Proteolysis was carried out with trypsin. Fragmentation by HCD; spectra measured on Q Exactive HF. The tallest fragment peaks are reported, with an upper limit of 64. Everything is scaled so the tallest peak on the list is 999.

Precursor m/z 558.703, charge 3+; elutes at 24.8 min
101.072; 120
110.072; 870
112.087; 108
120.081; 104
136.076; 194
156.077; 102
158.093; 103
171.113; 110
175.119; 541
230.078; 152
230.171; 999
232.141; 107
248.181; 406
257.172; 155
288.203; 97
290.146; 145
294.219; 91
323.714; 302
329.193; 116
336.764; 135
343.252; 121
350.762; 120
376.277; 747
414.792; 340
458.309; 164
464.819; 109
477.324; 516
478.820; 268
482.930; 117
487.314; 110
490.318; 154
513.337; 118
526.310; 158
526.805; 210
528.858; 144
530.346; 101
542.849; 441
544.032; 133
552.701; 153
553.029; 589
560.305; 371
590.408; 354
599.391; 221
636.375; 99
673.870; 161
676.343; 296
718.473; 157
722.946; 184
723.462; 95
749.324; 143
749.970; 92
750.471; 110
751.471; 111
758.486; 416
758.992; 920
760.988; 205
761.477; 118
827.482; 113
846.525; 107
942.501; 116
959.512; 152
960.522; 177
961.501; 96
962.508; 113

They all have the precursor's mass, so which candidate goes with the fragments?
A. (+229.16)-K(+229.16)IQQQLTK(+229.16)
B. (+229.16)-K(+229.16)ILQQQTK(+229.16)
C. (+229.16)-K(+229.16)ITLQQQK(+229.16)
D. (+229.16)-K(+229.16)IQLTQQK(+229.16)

Answer: A
Looking at matched b and y ions, we get 11 for A, 5 for B, 3 for C and 5 for D.

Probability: 0.99
Peak labels:
101.072: immonium Q
230.171: intact tag
294.219: b1++
350.762: b2++
376.277: y1
414.792: b3++
477.324: y2
478.820: b4++
542.849: b5++
552.701: parent-H2O+++
553.029: parent-NH3+++
590.408: y3
599.391: b6++
718.473: y4
846.525: y5